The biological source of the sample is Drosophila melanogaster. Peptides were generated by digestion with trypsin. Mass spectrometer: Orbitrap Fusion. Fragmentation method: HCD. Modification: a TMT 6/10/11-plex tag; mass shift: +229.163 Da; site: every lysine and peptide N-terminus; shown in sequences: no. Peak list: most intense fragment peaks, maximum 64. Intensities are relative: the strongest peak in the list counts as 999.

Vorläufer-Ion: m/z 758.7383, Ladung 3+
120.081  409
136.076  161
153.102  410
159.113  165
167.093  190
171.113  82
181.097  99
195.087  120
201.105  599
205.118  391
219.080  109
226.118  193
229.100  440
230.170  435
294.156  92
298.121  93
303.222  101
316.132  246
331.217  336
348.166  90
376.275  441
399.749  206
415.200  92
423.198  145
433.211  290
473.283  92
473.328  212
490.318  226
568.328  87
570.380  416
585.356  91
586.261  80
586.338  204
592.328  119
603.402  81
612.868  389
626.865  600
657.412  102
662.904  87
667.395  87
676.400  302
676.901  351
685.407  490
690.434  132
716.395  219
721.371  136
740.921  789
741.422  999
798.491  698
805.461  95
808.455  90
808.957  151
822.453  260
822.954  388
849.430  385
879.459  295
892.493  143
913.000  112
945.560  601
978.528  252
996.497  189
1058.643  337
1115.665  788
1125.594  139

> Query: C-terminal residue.
V (valine).

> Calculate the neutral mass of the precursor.
Taking the proton mass 1.00728 off the m/z and then multiplying by 3 gives 2273.193 Da.

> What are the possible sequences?
TPASVLFIGHVEYPTPMSV, probability 99%

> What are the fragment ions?
120.081	F immonium
136.076	Y immonium
167.093	internal GH-CO
171.113	internal IG
195.087	internal GH
201.105	internal PM-CO
205.118	y2
219.080	internal MS
229.100	internal PM
230.170	tag ion
294.156	internal GHV
298.121	internal PMS-H2O
303.222	a1
316.132	internal PMS
331.217	b1
415.200	y4-H2O
423.198	internal GHVE
433.211	y4
568.328	b4-H2O
586.338	b4
626.865	b10++
657.412	a5
667.395	b5-H2O
676.400	b11++
676.901	b11++ isotope
685.407	b5
740.921	b12++
741.422	b12++ isotope
798.491	b6
822.453	b13++
822.954	b13++ isotope
945.560	b7
1058.643	b8
1115.665	b9

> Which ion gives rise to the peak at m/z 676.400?
The identity of the m/z 676.400 peak is b11++: the first 11 residues (TPASVLFIGHV), charge 2+.

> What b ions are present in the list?
b1, b4, b5, b6, b7, b8, b9, b10, b11, b12 and b13.

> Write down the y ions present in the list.
y2 and y4.

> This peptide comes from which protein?
GH10112p (nec, Q7JWX3), residues 458 to 476.